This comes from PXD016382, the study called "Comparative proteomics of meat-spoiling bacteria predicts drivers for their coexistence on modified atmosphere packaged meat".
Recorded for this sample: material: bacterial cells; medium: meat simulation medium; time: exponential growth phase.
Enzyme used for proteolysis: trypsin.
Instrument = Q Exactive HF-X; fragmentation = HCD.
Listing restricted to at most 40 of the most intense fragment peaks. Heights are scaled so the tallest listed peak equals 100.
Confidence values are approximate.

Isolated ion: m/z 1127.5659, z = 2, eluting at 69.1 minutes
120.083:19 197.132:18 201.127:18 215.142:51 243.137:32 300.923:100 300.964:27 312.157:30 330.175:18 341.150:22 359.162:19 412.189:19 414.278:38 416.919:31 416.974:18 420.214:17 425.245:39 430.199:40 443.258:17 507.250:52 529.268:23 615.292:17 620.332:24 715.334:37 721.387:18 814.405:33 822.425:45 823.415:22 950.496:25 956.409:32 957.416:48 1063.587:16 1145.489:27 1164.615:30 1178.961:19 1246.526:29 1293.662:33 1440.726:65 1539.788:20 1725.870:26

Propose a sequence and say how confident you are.
DATAAVDAVFETIQTTLSSGEK
Confidence: very likely, 90%
Close rivals: -

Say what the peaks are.
- y4, 420.214
- y5, 507.250
- y6, 620.332
- y7, 721.387
- y8, 822.425
- y9, 950.496
- y10, 1063.587
- y11, 1164.615
- y12, 1293.662
- y13, 1440.726
- y14, 1539.788
- y16, 1725.870
- b4, 359.162
- b5, 430.199
- b6, 529.268
- b8, 715.334
- b9, 814.405
- b4-H2O, 341.150
- b5-H2O, 412.189
- int. TI-H2O, 197.132
- int. LS, 201.127
- int. TI, 215.142
- imm. F, 120.083

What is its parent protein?
DNA-binding protein HU (RAK27_17515, A0AAW9KA31, Carnobacterium maltaromaticum), residues 21 to 42.

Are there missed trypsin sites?
It has none.